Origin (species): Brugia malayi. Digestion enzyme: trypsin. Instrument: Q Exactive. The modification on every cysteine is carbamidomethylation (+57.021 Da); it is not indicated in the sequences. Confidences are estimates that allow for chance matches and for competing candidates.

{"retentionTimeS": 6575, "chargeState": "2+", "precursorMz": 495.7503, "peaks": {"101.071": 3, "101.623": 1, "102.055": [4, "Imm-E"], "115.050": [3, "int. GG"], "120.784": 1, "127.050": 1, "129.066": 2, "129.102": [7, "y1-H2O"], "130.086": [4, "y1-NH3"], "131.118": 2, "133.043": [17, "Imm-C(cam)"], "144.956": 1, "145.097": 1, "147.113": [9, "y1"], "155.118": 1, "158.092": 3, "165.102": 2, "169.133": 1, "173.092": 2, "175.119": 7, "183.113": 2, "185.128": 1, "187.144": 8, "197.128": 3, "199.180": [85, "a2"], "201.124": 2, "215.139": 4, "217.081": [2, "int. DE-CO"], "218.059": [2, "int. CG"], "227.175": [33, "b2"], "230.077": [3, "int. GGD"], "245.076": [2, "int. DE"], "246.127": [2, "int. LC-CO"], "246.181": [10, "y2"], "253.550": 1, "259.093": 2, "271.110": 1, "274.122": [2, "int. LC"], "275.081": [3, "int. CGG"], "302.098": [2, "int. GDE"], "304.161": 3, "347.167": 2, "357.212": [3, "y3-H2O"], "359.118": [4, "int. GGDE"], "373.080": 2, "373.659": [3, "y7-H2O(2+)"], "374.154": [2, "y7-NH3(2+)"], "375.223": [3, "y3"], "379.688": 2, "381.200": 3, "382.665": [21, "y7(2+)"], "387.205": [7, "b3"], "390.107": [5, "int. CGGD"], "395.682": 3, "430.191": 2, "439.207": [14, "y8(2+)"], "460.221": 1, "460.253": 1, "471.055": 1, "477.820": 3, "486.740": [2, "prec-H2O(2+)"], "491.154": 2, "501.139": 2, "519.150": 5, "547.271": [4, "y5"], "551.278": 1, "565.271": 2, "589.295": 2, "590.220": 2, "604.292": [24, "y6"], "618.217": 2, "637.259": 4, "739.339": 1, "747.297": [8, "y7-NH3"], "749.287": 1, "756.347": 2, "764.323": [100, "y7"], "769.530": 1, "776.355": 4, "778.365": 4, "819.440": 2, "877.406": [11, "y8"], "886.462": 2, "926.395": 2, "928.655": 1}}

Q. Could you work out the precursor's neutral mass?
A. 989.486 Da, obtained as 2 × (m/z − 1.00728).

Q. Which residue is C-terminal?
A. K, that is, lysine.

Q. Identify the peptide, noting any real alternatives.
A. LLCGGDEVK (prob. 0.99)

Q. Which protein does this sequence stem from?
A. Aldedh domain-containing protein (Bma-alh-11, A0A4E9F583), residues 556 to 564 (shared; other genes: 1).

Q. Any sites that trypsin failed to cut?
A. Zero missed sites.